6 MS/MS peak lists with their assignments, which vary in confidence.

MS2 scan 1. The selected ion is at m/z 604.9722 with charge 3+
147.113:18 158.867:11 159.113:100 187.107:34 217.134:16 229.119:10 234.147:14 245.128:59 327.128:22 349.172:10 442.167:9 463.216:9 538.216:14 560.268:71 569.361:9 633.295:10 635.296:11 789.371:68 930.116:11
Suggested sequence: SVVDYALYIGATPNN[Deamidated]SK
Certainty: 0.90
Next best: SVVDYALYIGATPN[Deamidated]NSK 0.10
Peak assignments (best match):
ion	m/z
y1	147.11
a2	159.11
b2	187.11
y2	234.15
internal PNN[Deamidated]	327.13
y3	349.17
y4	463.22
y5	560.27
b6	635.30
y8	789.37

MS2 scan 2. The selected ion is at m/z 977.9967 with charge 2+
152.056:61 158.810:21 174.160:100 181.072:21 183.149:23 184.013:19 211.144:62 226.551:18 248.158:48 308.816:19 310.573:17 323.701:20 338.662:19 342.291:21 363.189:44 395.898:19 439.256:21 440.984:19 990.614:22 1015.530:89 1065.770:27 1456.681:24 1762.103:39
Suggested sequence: LPIDGDSELPDEVLVDTK
Certainty: 0.90
Peak assignments:
ion	m/z
a2	183.15
b2	211.14
y2	248.16
y3	363.19
b4	439.26
y9	1015.53

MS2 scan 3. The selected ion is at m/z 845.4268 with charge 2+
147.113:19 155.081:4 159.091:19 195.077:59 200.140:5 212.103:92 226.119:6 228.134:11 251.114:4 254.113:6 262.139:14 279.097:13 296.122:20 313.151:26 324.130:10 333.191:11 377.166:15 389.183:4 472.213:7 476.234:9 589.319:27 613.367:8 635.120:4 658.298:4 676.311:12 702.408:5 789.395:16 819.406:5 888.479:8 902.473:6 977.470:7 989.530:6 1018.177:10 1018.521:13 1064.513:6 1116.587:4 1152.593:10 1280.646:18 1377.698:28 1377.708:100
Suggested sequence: NPTPGAYTWILVDS[Formyl]K
Certainty: 0.90
Peak assignments:
ion	m/z
y1	147.11
internal PG	155.08
W immonium	159.09
b2-NH3	195.08
b2	212.10
internal PGA	226.12
y2	262.14
b3-NH3	296.12
b3	313.15
y3	377.17
internal PGAY	389.18
y4	476.23
y5	589.32
internal PGAYTW	676.31
y6	702.41
y7	888.48
y8	989.53
y9	1152.59
y11	1280.65
y12	1377.71

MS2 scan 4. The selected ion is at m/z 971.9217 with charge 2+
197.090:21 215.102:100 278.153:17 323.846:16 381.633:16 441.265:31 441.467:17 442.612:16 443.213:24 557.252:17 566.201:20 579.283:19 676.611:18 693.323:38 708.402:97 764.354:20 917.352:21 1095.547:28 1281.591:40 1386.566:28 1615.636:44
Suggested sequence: [Delta:H(2)C(2)]-TSIDNSSDDFAANTAEMK
Certainty: 0.40
Peak assignments:
ion	m/z
b2-H2O	197.09
b2	215.10
y2	278.15
b4	443.21
b5	557.25
y5	579.28
y6	693.32
y7	764.35
y13	1386.57
y15	1615.64

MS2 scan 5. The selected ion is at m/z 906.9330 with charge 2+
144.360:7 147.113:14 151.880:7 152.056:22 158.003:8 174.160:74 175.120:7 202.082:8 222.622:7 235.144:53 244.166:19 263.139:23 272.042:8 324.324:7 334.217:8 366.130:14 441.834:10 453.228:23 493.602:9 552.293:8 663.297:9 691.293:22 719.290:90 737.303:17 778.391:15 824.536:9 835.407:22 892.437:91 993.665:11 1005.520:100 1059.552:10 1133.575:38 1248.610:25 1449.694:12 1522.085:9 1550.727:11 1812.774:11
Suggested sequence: VYTSNN[Deamidated]QLGGPEVMFR
Certainty: 0.95
Peak assignments:
ion	m/z
y1	175.12
internal SN	202.08
a2	235.14
b2	263.14
y3	453.23
y4	552.29
y6	778.39
y7	835.41
y8	892.44
y9	1005.52
y10	1133.58
y11	1248.61
y13	1449.69
y14	1550.73

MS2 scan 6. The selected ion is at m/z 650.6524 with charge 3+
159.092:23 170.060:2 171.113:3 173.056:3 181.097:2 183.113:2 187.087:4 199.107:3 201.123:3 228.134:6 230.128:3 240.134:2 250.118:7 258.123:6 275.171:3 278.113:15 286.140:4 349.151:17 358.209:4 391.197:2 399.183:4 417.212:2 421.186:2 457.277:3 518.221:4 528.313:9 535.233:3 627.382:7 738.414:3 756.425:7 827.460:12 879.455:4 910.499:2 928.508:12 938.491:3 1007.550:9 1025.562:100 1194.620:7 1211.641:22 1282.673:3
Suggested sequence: no reliable match

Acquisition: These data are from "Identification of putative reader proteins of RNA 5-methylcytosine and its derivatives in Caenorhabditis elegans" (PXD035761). Source organism: Caenorhabditis elegans. Whole-worm lysate pulldown with biotinylated modified RNA baits; TCEP reduction, iodoacetamide alkylation, Lys-C/trypsin digestion, C18 desalting; nano RP-LC (50 cm EASY-Spray C18, 4 h gradient) on Q Exactive, DDA top-15 HCD; MaxQuant, iBAQ. Proteins were cut into peptides with trypsin. Spectra from Q Exactive. Fragment peaks have been charge-reduced to 1+ wherever their charge could be determined.